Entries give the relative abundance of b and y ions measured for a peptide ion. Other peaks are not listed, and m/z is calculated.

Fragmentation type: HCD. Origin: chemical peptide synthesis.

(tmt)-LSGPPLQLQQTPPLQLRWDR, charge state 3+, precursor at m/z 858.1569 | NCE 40
175.119 (53) (y1)
290.146 (4) (y2)
343.254 (28) (b1)
430.286 (20) (b2)
476.225 (10) (y3)
487.308 (100) (b3)
542.307 (6) (y8^2)
584.361 (26) (b4)
590.833 (17) (y9^2)
641.357 (2) (y10^2)
681.413 (2) (b5)
794.497 (52) (b6)
922.556 (56) (b7)
946.529 (2) (y15^2)
986.553 (3) (y7)
995.055 (2) (y16^2)
1035.640 (18) (b8)
1043.581 (3) (y17^2)
1072.092 (4) (y18^2)
1083.606 (3) (y8)
1115.608 (11) (y19^2)
1180.659 (11) (y9)
1199.676 (7) (b19^2)
1281.706 (3) (y10)
1291.757 (4) (b10)

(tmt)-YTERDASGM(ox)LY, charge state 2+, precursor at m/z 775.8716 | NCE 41
182.081 (49) (y1)
295.165 (19) (y2)
393.234 (68) (b1)
447.730 (77) (b5^2)
483.248 (11) (b6^2)
494.281 (45) (b2)
526.764 (13) (b7^2)
555.275 (75) (b8^2)
623.324 (100) (b3)
779.425 (9) (b4)
894.452 (13) (b5)
1109.542 (32) (b8)

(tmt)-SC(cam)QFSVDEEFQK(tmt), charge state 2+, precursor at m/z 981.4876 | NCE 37
317.202 (41) (b1)
376.276 (98) (y1)
477.233 (56) (b2)
504.334 (55) (y2)
605.291 (86) (b3)
651.403 (60) (y3)
752.360 (67) (b4)
780.445 (33) (y4)
839.392 (70) (b5)
909.488 (61) (y5)
938.460 (30) (b6)
1024.515 (40) (y6)
1053.487 (100) (b7)
1123.583 (16) (y7)
1182.530 (35) (b8)
1210.615 (30) (y8)
1311.572 (43) (b9)
1357.684 (18) (y9)
1458.641 (12) (b10)
1586.699 (10) (b11)
1645.773 (5) (y11)

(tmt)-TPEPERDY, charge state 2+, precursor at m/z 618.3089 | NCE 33
182.081 (4) (y1)
297.108 (10) (y2)
331.218 (100) (b1)
453.209 (28) (y3)
470.258 (31) (b6^2)
527.772 (50) (b7^2)
557.313 (88) (b3)
679.305 (72) (y5)
783.409 (23) (b5)
905.400 (99) (y7)

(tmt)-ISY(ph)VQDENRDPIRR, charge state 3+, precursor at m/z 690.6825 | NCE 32
175.119 (44) (y1)
271.182 (7) (y4^2)
328.696 (1) (y5^2)
343.254 (7) (b1)
406.746 (4) (y6^2)
430.286 (2) (b2)
463.768 (14) (y7^2)
528.289 (39) (y8^2)
541.357 (51) (y4)
585.802 (3) (y9^2)
656.384 (4) (y5)
673.316 (4) (b3)
707.832 (7) (b9^2)
765.345 (100) (b10^2)
772.384 (3) (b4)
864.397 (3) (y13^2)
870.414 (2) (b12^2)
948.464 (20) (b13^2)
1015.470 (16) (b6)
1144.512 (3) (b7)

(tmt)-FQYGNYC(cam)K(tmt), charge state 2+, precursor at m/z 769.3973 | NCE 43
376.276 (35) (y1)
377.239 (100) (b1)
505.297 (72) (b2)
536.306 (32) (y2)
668.361 (15) (b3)
699.370 (15) (y3)
725.382 (14) (b4)
813.413 (5) (y4)
839.425 (21) (b5)
870.434 (12) (y5)
1002.488 (3) (b6)
1033.497 (5) (y6)
1161.556 (2) (y7)

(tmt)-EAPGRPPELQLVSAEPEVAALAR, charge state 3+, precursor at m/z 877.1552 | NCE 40
175.119 (56) (y1)
246.156 (9) (y2)
359.213 (46) (b1)
370.716 (11) (b5^2)
413.743 (4) (y8^2)
419.243 (2) (b6^2)
430.250 (44) (b2)
501.314 (14) (y5)
527.303 (2) (b3)
532.290 (20) (b8^2)
584.324 (10) (b4)
588.832 (8) (b9^2)
600.383 (35) (y6)
652.862 (51) (b10^2)
709.404 (42) (b11^2)
729.425 (8) (y7)
740.425 (8) (b5)
758.938 (34) (b12^2)
802.454 (31) (b13^2)
826.478 (100) (y8)
837.478 (3) (b6)
837.972 (25) (b14^2)
902.494 (69) (b15^2)
945.520 (10) (y18^2)
951.020 (4) (b16^2)
955.521 (14) (y9)
1015.541 (26) (b17^2)
1023.571 (2) (y19^2)
1026.558 (19) (y10)
1052.081 (3) (y20^2)
1063.573 (5) (b8)
1065.076 (4) (b18^2)
1100.594 (18) (b19^2)
1113.590 (56) (y11)
1136.126 (25) (y22^2)
1176.657 (3) (b9)
1192.655 (3) (b21^2)
1212.658 (30) (y12)
1228.173 (7) (b22^2)
1304.716 (6) (b10)
1325.742 (17) (y13)
1417.800 (5) (b11)
1453.801 (7) (y14)
1516.869 (2) (b12)
1566.885 (7) (y15)
1603.901 (1) (b13)
1674.938 (1) (b14)
1695.928 (1) (y16)
1792.980 (2) (y17)
1803.980 (3) (b15)
1890.033 (9) (y18)

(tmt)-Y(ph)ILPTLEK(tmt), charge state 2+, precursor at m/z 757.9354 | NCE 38
376.276 (43) (y1)
408.755 (2) (y5^2)
473.200 (55) (b1)
505.318 (20) (y2)
586.284 (54) (b2)
618.402 (16) (y3)
699.368 (75) (b3)
719.450 (7) (y4)
796.421 (2) (b4)
816.503 (100) (y5)
897.468 (4) (b5)
929.587 (22) (y6)
1010.552 (1) (b6)
1042.671 (10) (y7)
1139.595 (8) (b7)

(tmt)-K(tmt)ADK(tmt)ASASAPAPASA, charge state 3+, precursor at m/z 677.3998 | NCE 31
177.087 (2) (y2)
248.124 (7) (y3)
345.177 (9) (y4)
387.250 (5) (b3^2)
416.214 (26) (y5)
513.267 (1) (y6)
565.879 (1) (b4^2)
584.304 (3) (y7)
644.913 (3) (b6^2)
680.432 (1) (b7^2)
723.948 (35) (b8^2)
759.466 (7) (b9^2)
773.492 (4) (b3)
807.993 (100) (b10^2)
843.511 (17) (b11^2)
892.038 (18) (b12^2)
927.556 (3) (b13^2)

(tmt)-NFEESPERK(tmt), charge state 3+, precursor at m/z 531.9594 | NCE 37
266.692 (27) (y2^2)
344.213 (18) (b1)
376.276 (31) (y1)
379.740 (10) (y4^2)
423.256 (100) (y5^2)
487.777 (33) (y6^2)
491.282 (19) (b2)
609.801 (6) (b8^2)
620.324 (47) (b3)
625.833 (19) (y8^2)
749.367 (61) (b4)
836.399 (30) (b5)
1062.494 (7) (b7)

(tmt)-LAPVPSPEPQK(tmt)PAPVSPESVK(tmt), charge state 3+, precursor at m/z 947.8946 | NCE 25
343.254 (35) (b1)
376.276 (16) (y1)
414.291 (91) (b2)
475.344 (3) (y2)
511.344 (4) (b3)
536.316 (5) (y8^2)
562.376 (10) (y3)
610.413 (53) (b4)
620.361 (7) (y10^2)
788.472 (20) (y5)
794.497 (10) (b6)
798.990 (12) (y11^2)
801.985 (100) (b11^2)
850.511 (3) (b12^2)
875.504 (14) (y6)
886.030 (39) (b13^2)
911.546 (82) (y13^2)
934.556 (1) (b14^2)
974.572 (1) (y7)
984.090 (13) (b15^2)
1020.593 (25) (b8)
1024.593 (19) (y15^2)
1027.606 (10) (b16^2)
1068.109 (2) (y16^2)
1071.625 (21) (y8)
1116.636 (55) (y17^2)
1140.654 (5) (b18^2)
1142.662 (2) (y9)
1166.170 (3) (y18^2)
1184.170 (2) (b19^2)
1214.696 (57) (y19^2)
1233.704 (4) (b20^2)
1239.715 (32) (y10)
1245.704 (3) (b10)
1250.215 (19) (y20^2)
1602.962 (1) (b11)